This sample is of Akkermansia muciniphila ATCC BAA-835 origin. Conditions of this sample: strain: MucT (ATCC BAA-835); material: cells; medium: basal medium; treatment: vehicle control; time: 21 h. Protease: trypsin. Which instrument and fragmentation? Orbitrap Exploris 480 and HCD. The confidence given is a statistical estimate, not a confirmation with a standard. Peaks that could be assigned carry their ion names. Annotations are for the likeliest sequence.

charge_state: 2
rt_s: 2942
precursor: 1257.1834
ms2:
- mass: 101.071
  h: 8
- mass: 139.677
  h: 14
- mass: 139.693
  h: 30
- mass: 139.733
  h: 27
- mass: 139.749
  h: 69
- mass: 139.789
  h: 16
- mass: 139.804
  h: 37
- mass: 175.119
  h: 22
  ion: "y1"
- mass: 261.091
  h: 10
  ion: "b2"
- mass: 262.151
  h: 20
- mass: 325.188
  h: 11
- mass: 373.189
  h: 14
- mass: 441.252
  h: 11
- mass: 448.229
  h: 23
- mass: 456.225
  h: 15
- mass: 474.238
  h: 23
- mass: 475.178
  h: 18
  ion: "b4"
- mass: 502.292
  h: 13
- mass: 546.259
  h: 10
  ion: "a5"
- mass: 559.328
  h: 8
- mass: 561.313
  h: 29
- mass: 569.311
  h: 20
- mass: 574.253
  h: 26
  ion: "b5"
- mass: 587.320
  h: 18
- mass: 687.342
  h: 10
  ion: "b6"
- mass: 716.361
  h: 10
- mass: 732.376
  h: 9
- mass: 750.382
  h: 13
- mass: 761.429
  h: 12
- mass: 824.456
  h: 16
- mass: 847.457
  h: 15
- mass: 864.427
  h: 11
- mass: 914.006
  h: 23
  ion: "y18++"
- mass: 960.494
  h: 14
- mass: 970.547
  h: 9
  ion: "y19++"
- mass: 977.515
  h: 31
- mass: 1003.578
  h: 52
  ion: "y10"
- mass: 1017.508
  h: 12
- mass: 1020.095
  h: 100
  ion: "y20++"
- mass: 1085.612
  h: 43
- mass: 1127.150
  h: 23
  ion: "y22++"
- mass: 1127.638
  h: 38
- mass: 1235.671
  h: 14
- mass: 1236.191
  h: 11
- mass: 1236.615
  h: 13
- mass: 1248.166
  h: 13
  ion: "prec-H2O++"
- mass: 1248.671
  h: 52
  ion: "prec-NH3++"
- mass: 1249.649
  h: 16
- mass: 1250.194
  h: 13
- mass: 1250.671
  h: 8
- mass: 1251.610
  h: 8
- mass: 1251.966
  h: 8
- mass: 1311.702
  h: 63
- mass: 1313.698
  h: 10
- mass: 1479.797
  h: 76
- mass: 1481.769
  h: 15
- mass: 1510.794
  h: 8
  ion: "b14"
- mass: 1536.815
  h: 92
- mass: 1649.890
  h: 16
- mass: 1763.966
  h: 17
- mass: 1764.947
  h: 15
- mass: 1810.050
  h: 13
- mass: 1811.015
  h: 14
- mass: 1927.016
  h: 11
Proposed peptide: MEVDVIPTGNLLIDRALGVGGFAR
Est. probability: 0.90
Close rivals: none
Modifications: none
Calculated monoisotopic mass: 2512.3472 Da
Explained intensity: 26%
Species: Akkermansia muciniphila
Measured neutral mass: 2512.352 Da
Order not fixed by the main ion series: M1-E2, V3-D4, P7-D14, R15-A23
Another precursor seems to contribute: MLQTLYNLGPAPEPNLTVLWSR (2+, m/z 1257.17): 262.151 -> y2; 373.189 -> b3; 448.229 -> y3; 474.238 -> b4; 561.313 -> y4; 587.320 -> b5; 750.382 -> b6; 761.429 -> y6; 864.427 -> b7; 977.515 -> b8; 1085.612 -> y9; 1311.702 -> y11; 1479.797 -> y13; 1536.815 -> y14; 1649.890 -> y15; 1927.016 -> y17